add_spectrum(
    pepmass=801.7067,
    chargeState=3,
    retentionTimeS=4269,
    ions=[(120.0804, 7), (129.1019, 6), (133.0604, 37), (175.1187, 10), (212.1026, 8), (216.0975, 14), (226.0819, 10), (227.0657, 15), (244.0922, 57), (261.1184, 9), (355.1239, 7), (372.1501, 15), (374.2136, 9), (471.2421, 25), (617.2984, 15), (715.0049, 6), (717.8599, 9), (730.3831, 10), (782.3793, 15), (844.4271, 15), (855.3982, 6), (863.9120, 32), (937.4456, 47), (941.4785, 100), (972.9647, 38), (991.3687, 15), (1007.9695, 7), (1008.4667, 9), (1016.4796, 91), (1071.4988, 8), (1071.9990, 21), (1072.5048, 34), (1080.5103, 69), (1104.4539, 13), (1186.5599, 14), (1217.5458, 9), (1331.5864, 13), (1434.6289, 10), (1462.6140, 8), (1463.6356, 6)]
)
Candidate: DQQSAFYEILNMPNLNEAQR plus a sodium ion in place of a proton (+21.982 Da), site not determined
Confidence: high
Other possibilities: nothing close
Neutral mass: 2402.098 Da
Fragment ions: 120.0804 F immonium | 175.1187 y1 | 212.1026 PN internal | 216.0975 a2 | 226.0819 b2-18 | 227.0657 b2-17 | 244.0922 b2 | 355.1239 b3-17 | 372.1501 b3 | 374.2136 y3 | 471.2421 y8^2 | 617.2984 y5 | 730.3831 y6 | 782.3793 y13^2 | 844.4271 y7 | 855.3982 y14-17^2 | 863.9120 y14^2 | 937.4456 y15^2 | 941.4785 y8 | 972.9647 y16^2 | 991.3687 b8 | 1007.9695 y17-17^2 | 1008.4667 y17-17^2 M+1 | 1016.4796 y17^2 | 1071.4988 y18-18^2 | 1071.9990 y18-17^2 | 1072.5048 y18-17^2 M+1 | 1080.5103 y18^2 | 1104.4539 b9 | 1186.5599 y10 | 1217.5458 b10 | 1331.5864 b11 | 1434.6289 a12 | 1462.6140 b12

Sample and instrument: Proteins were proteolysed with trypsin. The method of fragmentation was HCD.